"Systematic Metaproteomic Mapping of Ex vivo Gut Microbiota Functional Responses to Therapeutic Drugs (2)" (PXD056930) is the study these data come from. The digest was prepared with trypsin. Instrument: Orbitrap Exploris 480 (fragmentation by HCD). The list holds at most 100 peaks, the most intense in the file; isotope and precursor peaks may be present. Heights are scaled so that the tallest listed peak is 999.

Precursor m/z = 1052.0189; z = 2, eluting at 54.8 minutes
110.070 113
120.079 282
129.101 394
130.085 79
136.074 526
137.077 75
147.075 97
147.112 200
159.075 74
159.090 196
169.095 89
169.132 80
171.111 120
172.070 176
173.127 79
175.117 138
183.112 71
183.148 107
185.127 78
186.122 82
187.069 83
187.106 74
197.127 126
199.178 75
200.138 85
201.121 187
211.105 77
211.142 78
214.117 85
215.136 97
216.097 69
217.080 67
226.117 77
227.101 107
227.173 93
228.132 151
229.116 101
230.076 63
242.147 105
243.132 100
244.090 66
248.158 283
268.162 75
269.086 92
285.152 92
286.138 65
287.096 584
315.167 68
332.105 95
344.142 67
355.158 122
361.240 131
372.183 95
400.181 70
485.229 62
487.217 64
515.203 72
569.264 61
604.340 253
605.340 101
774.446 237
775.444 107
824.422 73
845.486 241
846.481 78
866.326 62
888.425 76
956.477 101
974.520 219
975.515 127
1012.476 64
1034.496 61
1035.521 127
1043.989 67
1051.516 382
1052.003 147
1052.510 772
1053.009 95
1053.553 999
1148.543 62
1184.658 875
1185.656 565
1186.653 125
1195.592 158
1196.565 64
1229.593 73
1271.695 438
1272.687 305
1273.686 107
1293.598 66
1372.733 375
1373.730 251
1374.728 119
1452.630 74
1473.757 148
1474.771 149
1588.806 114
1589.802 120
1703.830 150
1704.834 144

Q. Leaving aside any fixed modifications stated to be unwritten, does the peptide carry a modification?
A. None to report.

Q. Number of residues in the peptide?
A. 20 residues in total.

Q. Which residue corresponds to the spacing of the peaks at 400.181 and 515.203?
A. The distance between the peaks is 115.022, which fits the residue mass of aspartate (D), 115.027.

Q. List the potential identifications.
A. GNDLDDTTSPIEAGLGWITK
Confidence in the match: high, 99%

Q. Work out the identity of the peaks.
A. 147.11 (y1+); 248.16 (y2+); 361.24 (y3+); 604.34 (y5+); 774.45 (y7+); 845.49 (y8+); 974.52 (y9+); 1184.66 (y11+); 1271.70 (y12+); 1372.73 (y13+); 1588.81 (y15+); 1703.83 (y16+); 172.07 (b2+); 287.10 (b3+); 400.18 (b4+); 515.20 (b5+); 129.10 (y1-H2O+); 130.09 (y1-NH3+); 269.09 (b3-H2O+); 372.18 (a4+); 1052.00 (p++); 228.13 (int(GLG)); 242.15 (int(AGL)); 286.14 (int(TSP)); 332.11 (int(DDT)); 344.14 (int(DLD)); 159.09 (imm(W)); 605.34 (y5+ M+1); 775.44 (y7+ M+1); 1185.66 (y11+ M+1); 1186.65 (y11+ M+2); 1373.73 (y13+ M+1); 1374.73 (y13+ M+2); 1589.80 (y15+ M+1); 1704.83 (y16+ M+1)

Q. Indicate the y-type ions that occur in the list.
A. y1, y2, y3, y5, y7, y8, y9, y11, y12, y13, y15 and y16.